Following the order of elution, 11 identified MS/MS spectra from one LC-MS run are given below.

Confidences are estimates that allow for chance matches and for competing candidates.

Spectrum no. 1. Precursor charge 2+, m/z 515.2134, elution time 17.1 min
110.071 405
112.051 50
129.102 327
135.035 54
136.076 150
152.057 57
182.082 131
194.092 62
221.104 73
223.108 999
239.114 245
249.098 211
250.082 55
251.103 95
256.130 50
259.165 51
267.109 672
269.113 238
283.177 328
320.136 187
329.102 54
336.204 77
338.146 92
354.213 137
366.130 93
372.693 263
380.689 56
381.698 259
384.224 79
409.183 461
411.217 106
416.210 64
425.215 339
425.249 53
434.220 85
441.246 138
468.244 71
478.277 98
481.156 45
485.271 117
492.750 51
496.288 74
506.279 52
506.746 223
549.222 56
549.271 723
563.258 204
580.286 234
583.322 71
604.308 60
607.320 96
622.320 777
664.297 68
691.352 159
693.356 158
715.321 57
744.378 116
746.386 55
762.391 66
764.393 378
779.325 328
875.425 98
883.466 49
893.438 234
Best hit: SYDDPGTKM(ox)
Assignment confidence: very likely
Error: +0.2 ppm
Species: Homo sapiens
Peaks accounted for: a2 = 223.108 | y5 = 549.271 | y7 = 779.325 | Imm-Y = 136.076 | y5-CH4SO = 485.271 | b2 = 251.103 | b3 = 366.130 | internal-PGTK = 384.224 | y6 = 664.297 | y7-CH4SO = 715.321 | internal-PGT = 256.130 | b4 = 481.156
Further peaks fit a co-eluting peptide: HEAAPGKASY/2 at m/z 515.75, with y1 = 182.082 | b2 = 267.109 | y2 = 269.113 | b3 = 338.146 | b4 = 409.183 | y4 = 468.244 | b6 = 563.258 | y6 = 622.320 | b7 = 691.352 | y7 = 693.356 | b8 = 762.391 | y8 = 764.393 | y9 = 893.438

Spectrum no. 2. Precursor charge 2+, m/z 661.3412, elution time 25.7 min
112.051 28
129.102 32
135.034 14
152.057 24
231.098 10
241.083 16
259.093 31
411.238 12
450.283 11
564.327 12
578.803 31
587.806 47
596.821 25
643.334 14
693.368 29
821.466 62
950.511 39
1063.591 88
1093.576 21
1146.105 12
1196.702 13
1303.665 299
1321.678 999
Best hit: EEIEKENKRF
Assignment confidence: near certain
Error: +0.4 ppm
Species: Homo sapiens
Peaks accounted for: p = 1321.678 | y8 = 1063.591 | y6 = 821.466 | y7 = 950.511 | b9++ = 578.803 | b2 = 259.093 | y5 = 693.368 | y9++ = 596.821 | b2-H2O = 241.083 | y4 = 564.327 | y6++ = 411.238 | y3 = 450.283 | a2 = 231.098

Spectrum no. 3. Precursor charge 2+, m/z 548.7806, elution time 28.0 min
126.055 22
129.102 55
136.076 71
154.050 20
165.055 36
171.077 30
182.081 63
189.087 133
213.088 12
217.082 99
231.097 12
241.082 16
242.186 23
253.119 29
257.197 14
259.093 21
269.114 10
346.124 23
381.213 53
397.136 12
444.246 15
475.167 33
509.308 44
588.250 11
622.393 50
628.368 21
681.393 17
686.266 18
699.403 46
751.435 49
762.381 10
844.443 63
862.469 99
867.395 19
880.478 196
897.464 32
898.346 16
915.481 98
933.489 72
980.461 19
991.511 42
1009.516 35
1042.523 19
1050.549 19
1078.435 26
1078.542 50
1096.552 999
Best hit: SEEELKKAY
Assignment confidence: near certain
Error: +1.7 ppm
Species: Homo sapiens
Peaks accounted for: p = 1096.552 | y7 = 880.478 | a2 = 189.087 | y7-H2O = 862.469 | b2 = 217.082 | b8 = 915.481 | Imm-Y = 136.076 | y1 = 182.081 | b7 = 844.443 | y3 = 381.213 | y5 = 622.393 | y6 = 751.435 | y4 = 509.308 | y8-H2O = 991.511 | y8 = 1009.516 | b4 = 475.167 | b8-H2O = 897.464 | y2 = 253.119 | b3 = 346.124 | internal-LK = 242.186 | internal-EE = 259.093 | internal-EE-H2O = 241.082 | internal-KK = 257.197 | internal-EE-CO = 231.097 | b5 = 588.250

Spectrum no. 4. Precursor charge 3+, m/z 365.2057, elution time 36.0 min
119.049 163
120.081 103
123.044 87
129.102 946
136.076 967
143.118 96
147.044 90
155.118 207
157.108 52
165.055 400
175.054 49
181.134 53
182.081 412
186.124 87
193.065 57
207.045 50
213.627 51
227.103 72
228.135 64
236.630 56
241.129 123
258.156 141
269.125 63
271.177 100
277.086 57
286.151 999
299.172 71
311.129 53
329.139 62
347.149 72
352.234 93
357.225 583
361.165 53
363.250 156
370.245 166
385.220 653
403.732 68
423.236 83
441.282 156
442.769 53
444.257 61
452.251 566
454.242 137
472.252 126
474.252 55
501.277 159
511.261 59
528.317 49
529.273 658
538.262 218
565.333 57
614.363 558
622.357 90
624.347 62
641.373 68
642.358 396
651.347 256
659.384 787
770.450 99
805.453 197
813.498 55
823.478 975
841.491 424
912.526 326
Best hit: REVSGIKAAY
Assignment confidence: near certain
Error: +2.3 ppm
Species: Homo sapiens
Peaks accounted for: b2 = 286.151 | b8-H2O = 823.478 | Imm-Y = 136.076 | b5 = 529.273 | b3 = 385.220 | a3 = 357.225 | y4 = 452.251 | a6 = 614.363 | b8 = 841.491 | y1 = 182.081 | b6 = 642.358 | b9 = 912.526 | internal-GIKA = 370.245 | a5 = 501.277 | a2 = 258.156 | b4-H2O = 454.242 | b4 = 472.252 | internal-KAA = 271.177 | b7 = 770.450 | y6 = 622.357 | b2-NH3 = 269.125 | b6-H2O = 624.347 | a4 = 444.257 | b5-H2O = 511.261 | y5 = 565.333 | b4++ = 236.630 | a8 = 813.498

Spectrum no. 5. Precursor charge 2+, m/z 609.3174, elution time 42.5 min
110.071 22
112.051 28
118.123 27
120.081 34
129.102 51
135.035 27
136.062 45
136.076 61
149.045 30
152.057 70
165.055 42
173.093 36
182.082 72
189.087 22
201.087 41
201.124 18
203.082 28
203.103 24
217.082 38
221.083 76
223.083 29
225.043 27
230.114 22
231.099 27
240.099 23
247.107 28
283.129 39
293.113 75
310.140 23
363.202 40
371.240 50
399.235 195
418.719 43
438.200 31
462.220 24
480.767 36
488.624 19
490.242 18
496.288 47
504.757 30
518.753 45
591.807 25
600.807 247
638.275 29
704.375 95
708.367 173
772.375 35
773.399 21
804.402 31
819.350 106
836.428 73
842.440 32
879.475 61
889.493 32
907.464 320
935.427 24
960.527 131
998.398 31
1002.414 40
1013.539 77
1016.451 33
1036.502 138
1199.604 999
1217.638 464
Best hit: QEAGKTIREW
Assignment confidence: very likely
Error: +0.2 ppm
Species: Homo sapiens
Peaks accounted for: p = 1217.638 | p-NH3++ = 600.807 | y8 = 960.527 | y5 = 704.375 | b9 = 1013.539 | y8++ = 480.767 | y7 = 889.493 | b2-H2O = 240.099 | a2 = 230.114 | y3 = 490.242
Further peaks fit a co-eluting peptide: RELPPDQAEY/2 at m/z 609.29, with y1 = 182.082 | b3 = 399.235 | b4 = 496.288 | b6 = 708.367 | y7 = 819.350 | b7 = 836.428 | b8 = 907.464 | b9 = 1036.502

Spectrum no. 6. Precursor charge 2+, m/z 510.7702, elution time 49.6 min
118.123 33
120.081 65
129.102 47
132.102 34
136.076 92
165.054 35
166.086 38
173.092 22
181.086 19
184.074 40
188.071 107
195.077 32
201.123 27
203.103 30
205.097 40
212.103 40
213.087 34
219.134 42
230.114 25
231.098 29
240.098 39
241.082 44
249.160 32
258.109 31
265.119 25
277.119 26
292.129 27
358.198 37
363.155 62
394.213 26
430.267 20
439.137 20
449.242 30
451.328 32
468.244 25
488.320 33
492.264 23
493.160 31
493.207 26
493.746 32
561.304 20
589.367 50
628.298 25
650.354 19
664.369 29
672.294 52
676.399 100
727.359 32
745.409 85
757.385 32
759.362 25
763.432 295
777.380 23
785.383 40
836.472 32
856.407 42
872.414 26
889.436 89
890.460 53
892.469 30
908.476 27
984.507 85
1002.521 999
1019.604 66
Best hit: QESSTRLSL
Assignment confidence: near certain
Error: +1.1 ppm
Species: Homo sapiens
Peaks accounted for: y7 = 763.432 | y6 = 676.399 | b8 = 889.436 | b6-NH3 = 672.294 | y5 = 589.367 | b2-NH3 = 241.082 | y2 = 219.134 | b7-NH3 = 785.383 | b2-H2O = 240.098 | y1 = 132.102 | y4 = 488.320 | b2 = 258.109 | y8 = 892.469 | y2-H2O = 201.123 | b8-NH3 = 872.414 | a2 = 230.114

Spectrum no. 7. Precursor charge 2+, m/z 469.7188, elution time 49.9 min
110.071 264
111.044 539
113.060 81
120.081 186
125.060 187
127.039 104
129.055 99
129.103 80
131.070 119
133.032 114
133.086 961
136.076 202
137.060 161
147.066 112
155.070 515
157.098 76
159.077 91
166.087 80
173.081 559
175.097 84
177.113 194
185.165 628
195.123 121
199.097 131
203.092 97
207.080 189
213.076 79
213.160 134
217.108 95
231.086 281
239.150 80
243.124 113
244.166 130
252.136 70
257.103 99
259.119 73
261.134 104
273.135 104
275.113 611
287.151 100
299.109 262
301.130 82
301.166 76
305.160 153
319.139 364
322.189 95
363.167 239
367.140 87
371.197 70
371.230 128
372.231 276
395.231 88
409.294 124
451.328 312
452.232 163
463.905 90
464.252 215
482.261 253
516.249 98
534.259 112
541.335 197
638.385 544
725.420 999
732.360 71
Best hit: YPATTPTGM
Assignment confidence: very likely
Error: +1.6 ppm
Species: Homo sapiens
Peaks accounted for: Imm-Y = 136.076 | y2 = 207.080 | b5 = 534.259 | b5-H2O = 516.249 | b7 = 732.360

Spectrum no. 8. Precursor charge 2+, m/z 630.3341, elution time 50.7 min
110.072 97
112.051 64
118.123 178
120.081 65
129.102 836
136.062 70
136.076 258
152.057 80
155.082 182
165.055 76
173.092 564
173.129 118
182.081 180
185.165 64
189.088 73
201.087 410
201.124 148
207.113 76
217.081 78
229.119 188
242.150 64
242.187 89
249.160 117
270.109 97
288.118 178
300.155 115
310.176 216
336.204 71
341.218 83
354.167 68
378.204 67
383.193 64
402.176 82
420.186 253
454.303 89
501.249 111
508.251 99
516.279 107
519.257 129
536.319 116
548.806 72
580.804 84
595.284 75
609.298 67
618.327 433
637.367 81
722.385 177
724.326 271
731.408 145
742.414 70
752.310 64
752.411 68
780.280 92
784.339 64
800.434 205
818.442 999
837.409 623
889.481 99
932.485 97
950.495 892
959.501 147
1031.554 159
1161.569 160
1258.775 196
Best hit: VEAAHSEILKY
Assignment confidence: near certain
Error: -1.7 ppm
Species: Homo sapiens
Peaks accounted for: b9 = 950.495 | b8 = 837.409 | b7 = 724.326 | Imm-Y = 136.076 | y2 = 310.176 | b2 = 229.119 | y1 = 182.081 | y9 = 1031.554 | a2 = 201.124 | b3 = 300.155 | y9++ = 516.279 | b5 = 508.251 | y7 = 889.481 | Imm-H = 110.072 | b9-H2O = 932.485 | y10++ = 580.804 | b6 = 595.284

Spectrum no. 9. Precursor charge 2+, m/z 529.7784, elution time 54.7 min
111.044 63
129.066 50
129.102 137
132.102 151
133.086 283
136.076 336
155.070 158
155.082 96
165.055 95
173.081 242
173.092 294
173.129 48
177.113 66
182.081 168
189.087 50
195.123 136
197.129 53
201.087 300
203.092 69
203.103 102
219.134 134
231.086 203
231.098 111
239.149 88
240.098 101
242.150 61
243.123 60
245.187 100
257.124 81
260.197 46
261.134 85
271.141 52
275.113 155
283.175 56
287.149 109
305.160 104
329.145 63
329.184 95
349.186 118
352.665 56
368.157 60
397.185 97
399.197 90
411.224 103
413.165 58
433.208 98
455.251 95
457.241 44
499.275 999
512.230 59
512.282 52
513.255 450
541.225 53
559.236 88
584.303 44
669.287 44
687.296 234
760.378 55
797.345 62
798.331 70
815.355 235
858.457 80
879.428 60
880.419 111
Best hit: AEIGAAAQQSL
Assignment confidence: very likely
Error: +1.8 ppm
Species: Homo sapiens
Peaks accounted for: b2 = 201.087 | a2 = 173.092 | y1 = 132.102 | y2 = 219.134 | y3-H2O = 329.184 | b7 = 584.303 | y4-H2O = 457.241

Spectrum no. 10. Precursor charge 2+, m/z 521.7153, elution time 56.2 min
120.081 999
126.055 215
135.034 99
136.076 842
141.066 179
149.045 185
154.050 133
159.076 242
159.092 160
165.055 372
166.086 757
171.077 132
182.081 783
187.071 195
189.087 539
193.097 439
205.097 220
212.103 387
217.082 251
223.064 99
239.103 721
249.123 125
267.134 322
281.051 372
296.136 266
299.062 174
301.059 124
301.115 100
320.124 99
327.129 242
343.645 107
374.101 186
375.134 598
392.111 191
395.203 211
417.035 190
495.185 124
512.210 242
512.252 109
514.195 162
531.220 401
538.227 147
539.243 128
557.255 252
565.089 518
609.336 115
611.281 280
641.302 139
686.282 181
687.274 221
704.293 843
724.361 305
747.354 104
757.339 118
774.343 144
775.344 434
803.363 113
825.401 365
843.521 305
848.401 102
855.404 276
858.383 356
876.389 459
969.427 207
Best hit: GENPNPNDW
Assignment confidence: very likely
Error: +0.8 ppm
Species: Homo sapiens
Peaks accounted for: y4 = 531.220 | a2 = 159.076 | b5 = 512.210 | y1 = 205.097 | b2 = 187.071 | y4-NH3 = 514.195 | Imm-W = 159.092 | b5-NH3 = 495.185 | b3 = 301.115 | y2 = 320.124

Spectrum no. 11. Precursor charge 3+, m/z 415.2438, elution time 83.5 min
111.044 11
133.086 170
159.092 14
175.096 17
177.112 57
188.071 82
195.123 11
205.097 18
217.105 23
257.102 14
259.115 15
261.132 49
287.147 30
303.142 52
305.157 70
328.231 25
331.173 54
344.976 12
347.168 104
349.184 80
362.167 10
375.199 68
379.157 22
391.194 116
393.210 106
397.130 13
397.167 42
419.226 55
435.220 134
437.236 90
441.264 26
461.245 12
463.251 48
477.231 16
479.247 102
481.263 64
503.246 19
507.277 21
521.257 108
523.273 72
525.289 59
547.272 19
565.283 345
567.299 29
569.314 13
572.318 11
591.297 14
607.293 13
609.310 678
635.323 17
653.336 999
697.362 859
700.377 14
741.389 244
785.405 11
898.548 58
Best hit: REASKQLLLW
Assignment confidence: very likely
Error: +0.9 ppm
Species: Homo sapiens
Peaks accounted for: y1 = 205.097 | Imm-W = 159.092 | b6 = 700.377 | b5 = 572.318

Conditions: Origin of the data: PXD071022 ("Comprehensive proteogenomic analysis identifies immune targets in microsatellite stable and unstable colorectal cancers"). The origin of the sample is Homo sapiens. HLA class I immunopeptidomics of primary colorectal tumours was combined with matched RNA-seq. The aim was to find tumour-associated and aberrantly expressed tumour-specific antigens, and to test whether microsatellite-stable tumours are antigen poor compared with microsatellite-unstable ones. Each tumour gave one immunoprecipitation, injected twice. Experimental condition: material: primary tumor tissue (sigmoid colon); clinical group: colon adenocarcinoma; extract: HLA class I peptides (W6/32 immunoprecipitation). Keep in mind that nobody digested this sample with a protease before measuring it. Data acquired on Orbitrap Ascend.